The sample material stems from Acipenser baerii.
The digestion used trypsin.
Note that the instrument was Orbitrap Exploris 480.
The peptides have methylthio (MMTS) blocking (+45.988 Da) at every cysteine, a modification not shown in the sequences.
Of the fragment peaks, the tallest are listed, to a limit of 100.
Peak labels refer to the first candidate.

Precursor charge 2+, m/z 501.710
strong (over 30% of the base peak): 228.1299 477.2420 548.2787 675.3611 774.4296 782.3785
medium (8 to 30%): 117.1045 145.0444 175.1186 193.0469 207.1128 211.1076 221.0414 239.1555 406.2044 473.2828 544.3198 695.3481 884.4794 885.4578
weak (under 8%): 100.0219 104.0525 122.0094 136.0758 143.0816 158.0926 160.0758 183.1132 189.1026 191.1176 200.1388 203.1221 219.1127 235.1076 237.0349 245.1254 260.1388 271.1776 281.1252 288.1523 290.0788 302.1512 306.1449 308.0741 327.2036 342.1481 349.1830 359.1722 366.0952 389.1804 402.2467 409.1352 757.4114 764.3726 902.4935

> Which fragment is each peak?
ion	m/z
y1 +R	175.1186
y3 +SS	349.1830
y4 +G	406.2044
y5 +A	477.2420
y6 +A	548.2787
y7 +F	695.3481
y8 +S	782.3785
b2 +AC	221.0414
b3 +S	308.0741
y1-NH3	158.0926
y2-NH3	245.1254
y4-NH3	389.1804
y8-H2O	764.3726
a2	193.0469
int(SFA)	306.1449

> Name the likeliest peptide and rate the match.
{"ACSFAAGSSR": 0.99}
Likely interfering peptide: VQVMAANLR/2 at m/z 501.28, with b3 327.2036, y3 402.2467, y4 473.2828, y5 544.3198, y6 675.3611, y7 774.4296, y8 902.4935